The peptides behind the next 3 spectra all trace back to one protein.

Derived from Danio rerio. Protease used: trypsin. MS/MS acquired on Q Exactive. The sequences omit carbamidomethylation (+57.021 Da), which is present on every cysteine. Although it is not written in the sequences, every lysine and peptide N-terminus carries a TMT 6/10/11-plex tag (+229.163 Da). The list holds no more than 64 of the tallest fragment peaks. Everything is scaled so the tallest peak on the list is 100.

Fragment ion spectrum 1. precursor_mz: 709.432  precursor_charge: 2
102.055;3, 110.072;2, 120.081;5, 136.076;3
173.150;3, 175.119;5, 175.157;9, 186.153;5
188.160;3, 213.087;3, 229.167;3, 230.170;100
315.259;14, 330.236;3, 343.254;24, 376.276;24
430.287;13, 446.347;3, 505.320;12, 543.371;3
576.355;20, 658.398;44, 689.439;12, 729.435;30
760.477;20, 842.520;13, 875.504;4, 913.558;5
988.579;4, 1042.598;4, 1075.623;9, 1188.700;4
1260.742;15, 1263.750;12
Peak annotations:
- 376.276: y1
- 505.320: y2
- 576.355: y3
- 689.439: y4
- 760.477: y5
- 875.504: y6
- 1075.623: y8
- 343.254: b1
- 430.287: b2
- 543.371: b3
- 658.398: b4
- 729.435: b5
- 842.520: b6
- 913.558: b7
- 1042.598: b8
- 315.259: a1
- 102.055: E immonium
- 230.170: cleaved tag
Match: LSLDALAEK
P(correct): 0.99

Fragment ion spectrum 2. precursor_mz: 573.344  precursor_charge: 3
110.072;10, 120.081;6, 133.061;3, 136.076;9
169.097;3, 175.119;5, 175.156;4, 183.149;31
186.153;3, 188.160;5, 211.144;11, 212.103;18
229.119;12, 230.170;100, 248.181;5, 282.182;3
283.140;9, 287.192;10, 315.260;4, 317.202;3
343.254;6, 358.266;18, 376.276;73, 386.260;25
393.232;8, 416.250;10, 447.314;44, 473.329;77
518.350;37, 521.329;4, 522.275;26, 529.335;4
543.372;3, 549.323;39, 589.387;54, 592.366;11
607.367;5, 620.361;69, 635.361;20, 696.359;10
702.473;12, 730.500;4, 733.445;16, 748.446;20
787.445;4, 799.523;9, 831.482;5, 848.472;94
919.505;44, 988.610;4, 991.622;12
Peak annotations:
- 376.276: y1
- 447.314: y2
- 518.350: y3
- 589.387: y4
- 702.473: y5
- 799.523: y6
- 287.192: b1
- 386.260: b2
- 549.323: b3
- 620.361: b4
- 733.445: b5
- 848.472: b6
- 919.505: b7
- 358.266: a2
- 521.329: a3
- 592.366: a4
- 169.097: int AP
- 183.149: int PL-28
- 211.144: int PL
- 229.119: int LD
- 282.182: int APL
- 136.076: Y immonium
- 230.170: cleaved tag
Match: GVYALDAPLAAAK
P(correct): 0.99

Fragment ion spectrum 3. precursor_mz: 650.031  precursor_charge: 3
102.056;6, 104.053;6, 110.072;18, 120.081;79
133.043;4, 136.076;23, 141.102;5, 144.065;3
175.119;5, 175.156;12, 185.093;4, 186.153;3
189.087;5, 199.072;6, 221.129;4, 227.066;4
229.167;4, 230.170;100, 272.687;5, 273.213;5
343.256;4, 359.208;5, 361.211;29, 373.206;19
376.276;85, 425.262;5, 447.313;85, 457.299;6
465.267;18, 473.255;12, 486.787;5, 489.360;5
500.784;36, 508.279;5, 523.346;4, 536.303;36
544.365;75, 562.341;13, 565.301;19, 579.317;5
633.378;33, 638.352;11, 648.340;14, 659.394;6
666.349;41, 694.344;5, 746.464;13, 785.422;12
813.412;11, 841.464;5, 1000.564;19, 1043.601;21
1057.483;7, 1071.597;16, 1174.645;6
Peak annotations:
- 376.276: y1
- 447.313: y2
- 562.341: y3
- 633.378: y4
- 746.464: y5
- 373.206: b4^2
- 465.267: b6^2
- 1000.564: b7
- 500.784: b7^2
- 1071.597: b8
- 536.303: b8^2
- 841.464: b5-17
- 1043.601: a8
- 102.056: E immonium
- 104.053: M immonium
- 230.170: cleaved tag
Match: RTEEIAAAMIADAK
P(correct): 0.99

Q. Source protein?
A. Alanine--tRNA ligase (aars1, Q1LVL3).

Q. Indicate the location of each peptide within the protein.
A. RTEEIAAAMIADAK (676-689), GVYALDAPLAAAK (690-702), LSLDALAEK (797-805).

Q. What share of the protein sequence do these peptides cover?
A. Sequence coverage: 36/991 residues, 4%.